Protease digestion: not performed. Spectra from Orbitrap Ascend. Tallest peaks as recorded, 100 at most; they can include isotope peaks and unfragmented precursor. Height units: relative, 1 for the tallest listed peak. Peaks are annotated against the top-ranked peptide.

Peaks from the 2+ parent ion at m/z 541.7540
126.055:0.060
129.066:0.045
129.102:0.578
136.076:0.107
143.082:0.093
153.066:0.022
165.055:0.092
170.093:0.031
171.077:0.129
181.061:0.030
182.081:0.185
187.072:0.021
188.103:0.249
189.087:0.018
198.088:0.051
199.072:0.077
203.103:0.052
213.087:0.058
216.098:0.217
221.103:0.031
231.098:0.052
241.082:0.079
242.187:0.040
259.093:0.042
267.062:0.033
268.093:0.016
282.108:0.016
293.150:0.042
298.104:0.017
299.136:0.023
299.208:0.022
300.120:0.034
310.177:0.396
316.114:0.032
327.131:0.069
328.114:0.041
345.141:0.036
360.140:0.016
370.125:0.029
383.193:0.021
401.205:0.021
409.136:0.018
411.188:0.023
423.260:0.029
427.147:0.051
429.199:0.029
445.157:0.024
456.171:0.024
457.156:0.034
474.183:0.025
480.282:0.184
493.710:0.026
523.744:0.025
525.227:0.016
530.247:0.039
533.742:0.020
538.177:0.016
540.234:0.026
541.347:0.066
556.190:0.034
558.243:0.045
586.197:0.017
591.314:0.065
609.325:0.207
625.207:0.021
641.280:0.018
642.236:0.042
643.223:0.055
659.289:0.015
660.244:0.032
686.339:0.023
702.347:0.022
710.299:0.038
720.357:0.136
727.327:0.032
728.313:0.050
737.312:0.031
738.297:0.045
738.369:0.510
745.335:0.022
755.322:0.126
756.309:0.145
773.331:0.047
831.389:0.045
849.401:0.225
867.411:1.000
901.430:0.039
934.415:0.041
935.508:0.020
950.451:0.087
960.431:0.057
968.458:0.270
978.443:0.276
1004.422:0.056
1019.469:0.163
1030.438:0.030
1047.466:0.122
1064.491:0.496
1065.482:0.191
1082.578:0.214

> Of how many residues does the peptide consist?
The peptide has 9 residues.

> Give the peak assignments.
182.08 (y1), 310.18 (y2), 423.26 (y3), 480.28 (y4), 609.33 (y5), 738.37 (y6), 867.41 (y7), 968.46 (y8), 216.10 (b2), 345.14 (b3), 474.18 (b4), 660.24 (b6), 773.33 (b7), 901.43 (b8), 293.15 (y2-NH3), 591.31 (y5-H2O), 720.36 (y6-H2O), 849.40 (y7-H2O), 950.45 (y8-H2O), 198.09 (b2-H2O), 199.07 (b2-NH3), 327.13 (b3-H2O), 328.11 (b3-NH3), 456.17 (b4-H2O), 457.16 (b4-NH3), 586.20 (b5-NH3), 642.24 (b6-H2O), 643.22 (b6-NH3), 755.32 (b7-H2O), 756.31 (b7-NH3), 188.10 (a2), 745.34 (a7), 187.07 (internal EG), 203.10 (internal TE-CO), 213.09 (internal TE-H2O), 231.10 (internal TE), 241.08 (internal EE-H2O), 242.19 (internal LK), 259.09 (internal EE), 298.10 (internal EEG-H2O), 299.21 (internal GLK), 316.11 (internal EEG), 360.14 (internal TEE), 429.20 (internal EEGL), 445.16 (internal EEEG), 136.08 (imm Y)

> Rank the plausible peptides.
1. NTEEEGLKY, 99%

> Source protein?
Bcl-2-associated transcription factor 1 (BCLAF1, Q9NYF8), residues 430 to 438.